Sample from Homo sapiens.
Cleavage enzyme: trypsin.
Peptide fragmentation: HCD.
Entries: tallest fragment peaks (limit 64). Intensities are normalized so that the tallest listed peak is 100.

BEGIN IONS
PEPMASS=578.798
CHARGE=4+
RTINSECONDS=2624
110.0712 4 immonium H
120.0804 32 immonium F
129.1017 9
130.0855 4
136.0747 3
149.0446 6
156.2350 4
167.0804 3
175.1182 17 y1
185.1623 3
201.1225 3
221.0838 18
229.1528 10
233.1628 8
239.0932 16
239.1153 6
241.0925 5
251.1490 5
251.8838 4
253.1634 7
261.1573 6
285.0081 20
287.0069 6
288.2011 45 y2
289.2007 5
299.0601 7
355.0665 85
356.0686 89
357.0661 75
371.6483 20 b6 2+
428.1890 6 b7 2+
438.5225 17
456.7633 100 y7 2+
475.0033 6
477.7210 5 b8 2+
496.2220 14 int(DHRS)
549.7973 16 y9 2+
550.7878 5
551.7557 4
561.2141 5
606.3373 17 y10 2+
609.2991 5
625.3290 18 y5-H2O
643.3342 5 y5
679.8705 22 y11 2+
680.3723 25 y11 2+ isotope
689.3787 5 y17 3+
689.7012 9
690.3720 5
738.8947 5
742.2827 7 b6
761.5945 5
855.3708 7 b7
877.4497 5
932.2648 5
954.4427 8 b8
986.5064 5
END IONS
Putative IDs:
1) MDHRSDLVFLADLRPEEIR (near certain, 99%)
PTMs: none
Formula: C100H162N30O31S
Calculated mass: 2311.1743 Da
Matched intensity: 43%
Bond coverage: 10 of 18
Source protein: Carbohydrate sulfotransferase 14 (CHST14, Q8NCH0)
Taxon: Homo sapiens
Observed mass: 2311.163 Da
Residues whose order the peaks leave open: M1-D2, H3-D6, A11-D12, L13-R14, P15-E17